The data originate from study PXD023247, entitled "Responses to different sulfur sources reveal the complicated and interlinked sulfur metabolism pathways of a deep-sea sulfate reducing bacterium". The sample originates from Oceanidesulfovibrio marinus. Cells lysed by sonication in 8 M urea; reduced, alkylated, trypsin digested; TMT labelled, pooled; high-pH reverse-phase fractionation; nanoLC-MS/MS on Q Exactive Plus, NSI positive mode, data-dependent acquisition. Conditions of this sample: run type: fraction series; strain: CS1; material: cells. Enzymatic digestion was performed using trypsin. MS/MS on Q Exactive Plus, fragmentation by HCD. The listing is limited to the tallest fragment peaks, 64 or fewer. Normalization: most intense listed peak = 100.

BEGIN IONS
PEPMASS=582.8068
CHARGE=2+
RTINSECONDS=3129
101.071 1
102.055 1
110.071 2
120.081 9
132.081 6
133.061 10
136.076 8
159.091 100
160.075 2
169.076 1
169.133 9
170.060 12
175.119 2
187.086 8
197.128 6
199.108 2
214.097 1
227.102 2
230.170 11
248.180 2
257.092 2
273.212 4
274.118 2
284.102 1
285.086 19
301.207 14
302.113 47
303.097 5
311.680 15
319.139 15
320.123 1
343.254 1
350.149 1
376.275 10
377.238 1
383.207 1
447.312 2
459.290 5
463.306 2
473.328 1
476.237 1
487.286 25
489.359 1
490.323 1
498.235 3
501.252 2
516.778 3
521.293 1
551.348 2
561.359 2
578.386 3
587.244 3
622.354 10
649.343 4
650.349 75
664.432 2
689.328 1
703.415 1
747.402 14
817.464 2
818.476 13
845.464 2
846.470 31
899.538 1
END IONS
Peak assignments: 133.061 [y1 +N]; 319.139 [y2 +W]; 301.207 [b1 +(tmt)-A]; 487.286 [b2 +W]; 650.349 [b3 +Y]; 747.402 [b4 +P]; 846.470 [b5 +V]; 302.113 [y2-NH3]; 498.235 [y4-NH3]; 273.212 [a1]; 459.290 [a2]; 622.354 [a3]; 818.476 [a5]; 169.133 [int(PV-CO)]; 197.128 [int(PV)]; 350.149 [int(WY)]; 383.207 [int(PVW)]; 136.076 [immonium Y]; 159.091 [immonium W]; 230.170 [whole tag]
Top hit: (tmt)-AWYPVWN
Confidence: confident, 98%
Next best: nothing close
Precursor mass error: +2.0 ppm | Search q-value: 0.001 | Protein match: Adenylyl-sulfate reductase subunit alpha (DQK91_00230, A0A6P1ZPA3) | Location: 250-256 | Protein's organism: Oceanidesulfovibrio marinus | Neutral mass: 1163.599 Da